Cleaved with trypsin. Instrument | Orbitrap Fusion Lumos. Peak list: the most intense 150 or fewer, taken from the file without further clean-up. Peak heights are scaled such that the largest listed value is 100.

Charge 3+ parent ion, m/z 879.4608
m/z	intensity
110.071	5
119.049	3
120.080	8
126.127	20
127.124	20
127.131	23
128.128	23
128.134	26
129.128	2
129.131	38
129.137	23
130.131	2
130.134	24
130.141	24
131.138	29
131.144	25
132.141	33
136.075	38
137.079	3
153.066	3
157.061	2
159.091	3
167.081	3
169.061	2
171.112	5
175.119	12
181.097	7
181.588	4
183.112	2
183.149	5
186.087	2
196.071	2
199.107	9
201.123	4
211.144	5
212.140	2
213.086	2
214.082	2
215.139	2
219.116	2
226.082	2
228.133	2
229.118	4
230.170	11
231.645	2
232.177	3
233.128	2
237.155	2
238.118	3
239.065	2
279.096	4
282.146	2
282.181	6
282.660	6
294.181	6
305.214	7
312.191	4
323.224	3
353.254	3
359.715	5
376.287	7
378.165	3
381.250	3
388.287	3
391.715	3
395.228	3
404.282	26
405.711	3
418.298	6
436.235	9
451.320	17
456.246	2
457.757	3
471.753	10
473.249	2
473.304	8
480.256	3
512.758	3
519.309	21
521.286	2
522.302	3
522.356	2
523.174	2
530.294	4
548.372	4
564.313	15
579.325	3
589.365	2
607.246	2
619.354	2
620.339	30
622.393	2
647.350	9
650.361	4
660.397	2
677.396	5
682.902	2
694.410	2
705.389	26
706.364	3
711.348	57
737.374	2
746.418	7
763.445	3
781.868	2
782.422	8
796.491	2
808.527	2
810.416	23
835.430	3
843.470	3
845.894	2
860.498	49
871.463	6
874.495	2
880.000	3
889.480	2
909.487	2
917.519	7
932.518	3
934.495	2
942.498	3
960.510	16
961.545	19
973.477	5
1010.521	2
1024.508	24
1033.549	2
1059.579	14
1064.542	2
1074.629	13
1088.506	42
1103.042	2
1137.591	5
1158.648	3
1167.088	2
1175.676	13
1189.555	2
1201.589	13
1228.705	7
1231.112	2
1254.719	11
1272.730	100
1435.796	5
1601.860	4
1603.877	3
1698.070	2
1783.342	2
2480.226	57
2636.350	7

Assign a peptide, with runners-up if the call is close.
(tmtpro)-VC(cam)M(ox)VYDLYPTLTPLAVAYAR
Confidence in the match: confident

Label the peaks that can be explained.
126.127 = reporter ion; 127.124 = reporter ion; 127.131 = reporter ion; 128.128 = reporter ion; 128.134 = reporter ion; 129.128 = reporter ion; 129.131 = reporter ion; 129.137 = reporter ion; 130.131 = reporter ion; 130.134 = reporter ion; 130.141 = reporter ion; 131.138 = reporter ion; 131.144 = reporter ion; 132.141 = reporter ion; 136.075 = imm(Y); 137.079 = imm(Y) iso1; 171.112 = int. AV; 175.119 = y1; 181.097 = int. PT-H2O; 183.149 = int. PL-CO; 199.107 = int. PT; 201.123 = int. DL-CO; 211.144 = int. PL; 215.139 = int. TL; 229.118 = int. DL; 279.096 = int. YD; 282.181 = int. PLA; 294.181 = int. PTL-H2O; 305.214 = tag ion; 312.191 = int. PTL; 376.287 = a1; 378.165 = int. VYD; 381.250 = int. PLAV; 404.282 = b1; 480.256 = y4; 564.313 = b2; 579.325 = y5; 647.350 = b3-CH4SO; 650.361 = y6; 711.348 = b3; 746.418 = y7-NH3; 763.445 = y7; 782.422 = a4; 810.416 = b4; 843.470 = y8-NH3; 860.498 = y8; 909.487 = b5-CH4SO; 961.545 = y9; 973.477 = b5; 1024.508 = b6-CH4SO; 1074.629 = y10; 1088.506 = b6; 1137.591 = b7-CH4SO; 1158.648 = y11-NH3; 1175.676 = y11; 1201.589 = b7; 1254.719 = y12-H2O; 1272.730 = y12; 1435.796 = y13